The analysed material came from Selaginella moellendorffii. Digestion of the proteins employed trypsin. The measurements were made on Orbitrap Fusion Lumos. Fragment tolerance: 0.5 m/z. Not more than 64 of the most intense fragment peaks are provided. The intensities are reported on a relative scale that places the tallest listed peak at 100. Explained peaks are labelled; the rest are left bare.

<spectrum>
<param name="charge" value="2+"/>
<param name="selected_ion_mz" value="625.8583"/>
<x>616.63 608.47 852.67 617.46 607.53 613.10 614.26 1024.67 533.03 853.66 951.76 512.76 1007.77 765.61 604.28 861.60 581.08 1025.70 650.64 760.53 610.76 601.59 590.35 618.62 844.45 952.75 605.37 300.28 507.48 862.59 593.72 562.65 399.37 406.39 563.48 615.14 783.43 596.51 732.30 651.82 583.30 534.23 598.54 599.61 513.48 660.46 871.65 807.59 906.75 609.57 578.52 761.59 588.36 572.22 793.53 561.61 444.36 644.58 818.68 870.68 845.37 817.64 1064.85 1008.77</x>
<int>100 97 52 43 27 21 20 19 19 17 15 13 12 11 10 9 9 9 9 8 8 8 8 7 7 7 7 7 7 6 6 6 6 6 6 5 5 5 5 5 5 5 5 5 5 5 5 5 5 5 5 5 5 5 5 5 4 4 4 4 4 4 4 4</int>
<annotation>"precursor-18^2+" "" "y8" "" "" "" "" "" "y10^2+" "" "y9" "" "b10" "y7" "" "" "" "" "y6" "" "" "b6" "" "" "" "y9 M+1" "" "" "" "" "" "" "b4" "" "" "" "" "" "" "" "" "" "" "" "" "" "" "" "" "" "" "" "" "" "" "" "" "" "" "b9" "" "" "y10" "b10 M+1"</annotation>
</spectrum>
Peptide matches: {"SVLVSN[Deamidated]GVIHPK": "almost certain"}
PTMs: deamidation on N6; Mass error: -0.8 ppm; Share of listed intensity explained: 33%; Order taken from the database: S1-V2, G7-I9, P11-K12